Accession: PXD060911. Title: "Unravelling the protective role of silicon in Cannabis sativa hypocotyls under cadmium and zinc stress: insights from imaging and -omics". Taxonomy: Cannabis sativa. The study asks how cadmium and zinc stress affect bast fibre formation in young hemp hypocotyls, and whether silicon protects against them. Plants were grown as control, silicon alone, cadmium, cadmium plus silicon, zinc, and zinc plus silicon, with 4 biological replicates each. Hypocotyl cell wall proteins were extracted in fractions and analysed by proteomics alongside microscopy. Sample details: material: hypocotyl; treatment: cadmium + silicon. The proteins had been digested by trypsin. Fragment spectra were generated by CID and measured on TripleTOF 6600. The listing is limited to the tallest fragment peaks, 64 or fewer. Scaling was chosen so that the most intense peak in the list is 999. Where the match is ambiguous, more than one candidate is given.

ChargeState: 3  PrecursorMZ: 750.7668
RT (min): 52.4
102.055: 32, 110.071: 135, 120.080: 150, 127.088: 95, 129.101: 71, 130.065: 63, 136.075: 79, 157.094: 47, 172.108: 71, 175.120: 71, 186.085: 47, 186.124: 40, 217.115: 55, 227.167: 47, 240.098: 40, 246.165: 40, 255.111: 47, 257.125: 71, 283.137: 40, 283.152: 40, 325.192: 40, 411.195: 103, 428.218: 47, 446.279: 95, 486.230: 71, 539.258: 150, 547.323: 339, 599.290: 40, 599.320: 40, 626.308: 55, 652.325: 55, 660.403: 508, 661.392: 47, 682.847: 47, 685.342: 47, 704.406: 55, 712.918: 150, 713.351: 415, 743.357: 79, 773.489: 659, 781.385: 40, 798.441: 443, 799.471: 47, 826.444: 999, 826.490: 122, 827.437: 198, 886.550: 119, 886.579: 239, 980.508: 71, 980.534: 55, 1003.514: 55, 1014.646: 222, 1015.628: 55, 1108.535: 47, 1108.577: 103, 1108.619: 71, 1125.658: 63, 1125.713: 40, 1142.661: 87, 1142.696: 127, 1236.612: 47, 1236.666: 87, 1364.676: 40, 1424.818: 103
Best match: DRVDLNLPGQQQLLITTVAR - 99%
Mods: none
Formula: C97H168N30O31
Theoretical neutral mass: 2249.2492 Da
Matched intensity: 62%
Bonds covered: 13 of 19
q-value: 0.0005
Neutral mass: 2249.279 Da
Order not fixed by the main ion series: D1-D4, P8-G9, T17-A19
Assigned peaks: 175.120 (y1+), 446.279 (y4+), 547.323 (y5+), 660.403 (y6+), 773.489 (y7+), 886.579 (y8+), 1014.646 (y9+), 1142.696 (y10+), 1424.818 (y13+), 712.918 (y13++), 826.490 (y15++), 486.230 (b4+), 599.320 (b5+), 713.351 (b6+), 826.444 (b7+), 980.508 (b9+), 1108.577 (b10+), 1236.612 (b11+), 1364.676 (b12+), 682.847 (b12++), 1125.658 (y10-NH3+), 704.406 (y13-NH3++), 255.111 (b2-NH3+), 257.125 (int. QQ), 539.258 (int. PGQQQ)